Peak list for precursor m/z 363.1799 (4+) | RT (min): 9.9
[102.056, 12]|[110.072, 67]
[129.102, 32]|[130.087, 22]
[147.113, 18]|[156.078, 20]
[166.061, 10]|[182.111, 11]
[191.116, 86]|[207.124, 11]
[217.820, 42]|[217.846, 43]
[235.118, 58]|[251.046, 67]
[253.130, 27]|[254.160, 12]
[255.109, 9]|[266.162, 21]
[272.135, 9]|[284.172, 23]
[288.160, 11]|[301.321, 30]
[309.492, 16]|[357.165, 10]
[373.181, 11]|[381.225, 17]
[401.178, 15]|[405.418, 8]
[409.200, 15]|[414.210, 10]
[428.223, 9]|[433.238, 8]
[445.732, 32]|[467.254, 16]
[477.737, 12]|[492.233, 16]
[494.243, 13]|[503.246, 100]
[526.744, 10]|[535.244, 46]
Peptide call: DREIM[Oxidation]RHDPHK
Match confidence: almost certain
Mods: oxidation on M5; Theoretical neutral mass: 1448.6943 Da; Precursor error: -2.6 ppm; Share of listed intensity explained: 42%; Backbone bonds with an ion: 7 of 10; Source protein: NADH dehydrogenase [ubiquinone] flavoprotein 1, mitochondrial (Ndufv1, Q91YT0); Protein positions: 127-137; Taxon: Mus musculus; Order taken from the database: D1-R2, I4-R6
Fragment ions: 102.056 [imm. E], 110.072 [imm. H], 129.102 [y1-18], 130.087 [y1-17], 147.113 [y1], 191.116 [y3(2+)], 255.109 [b2-17], 266.162 [y2-18], 272.135 [b2], 284.172 [y2], 357.165 [b8(3+)], 373.181 [a3], 381.225 [y3], 401.178 [b3], 409.200 [b6(2+)], 477.737 [b7(2+)], 535.244 [b8(2+)]

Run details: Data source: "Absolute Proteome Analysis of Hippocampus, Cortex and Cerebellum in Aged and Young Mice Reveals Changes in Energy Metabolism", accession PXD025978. Material from Mus musculus was analysed. Sample details: strain: C57BL/10J; extract: SDS lysate, MED FASP LysC and trypsin digest. Enzymatic digestion was performed using trypsin. Instrument: Q Exactive HF (fragmentation by HCD).